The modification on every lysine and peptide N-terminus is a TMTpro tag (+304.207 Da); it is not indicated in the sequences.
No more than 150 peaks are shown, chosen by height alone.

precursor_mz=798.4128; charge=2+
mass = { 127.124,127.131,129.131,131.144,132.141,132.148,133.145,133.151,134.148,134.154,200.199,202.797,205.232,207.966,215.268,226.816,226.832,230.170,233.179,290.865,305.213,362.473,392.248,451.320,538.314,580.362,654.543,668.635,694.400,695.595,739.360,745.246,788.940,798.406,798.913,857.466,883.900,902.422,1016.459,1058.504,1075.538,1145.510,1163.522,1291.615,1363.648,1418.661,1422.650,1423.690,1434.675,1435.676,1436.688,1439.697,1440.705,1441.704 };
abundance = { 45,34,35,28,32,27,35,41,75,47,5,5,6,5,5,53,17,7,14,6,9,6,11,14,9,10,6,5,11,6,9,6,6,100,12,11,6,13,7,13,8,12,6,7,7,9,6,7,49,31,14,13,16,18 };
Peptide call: SEW(diox)YNEK
Match probability: 90%
Modified residues: dioxidation on W3
Elemental formula: C59[13C]14H108N12[15N]4O23
Calculated mass: 1594.8124 Da
Error: -0.9 ppm
Share of listed intensity explained: 53%
Source protein: Small ribosomal subunit protein uS3 (rpsC, Q6MJ20)
Species: Bdellovibrio bacteriovorus
Precursor neutral mass: 1594.811 Da
What each peak is: 127.124 reporter | 127.131 reporter | 129.131 reporter | 131.144 reporter | 132.141 reporter | 132.148 reporter | 133.145 reporter | 133.151 reporter | 134.148 reporter | 134.154 reporter | 305.213 tag ion | 392.248 b1 | 451.320 y1 | 580.362 y2 | 694.400 y3 | 739.360 b3 | 857.466 y4 | 902.422 b4 | 1016.459 b5 | 1058.504 y5-NH3 | 1075.538 y5 | 1145.510 b6

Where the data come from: The enzyme used for digestion was trypsin. Spectra from Orbitrap Fusion Lumos.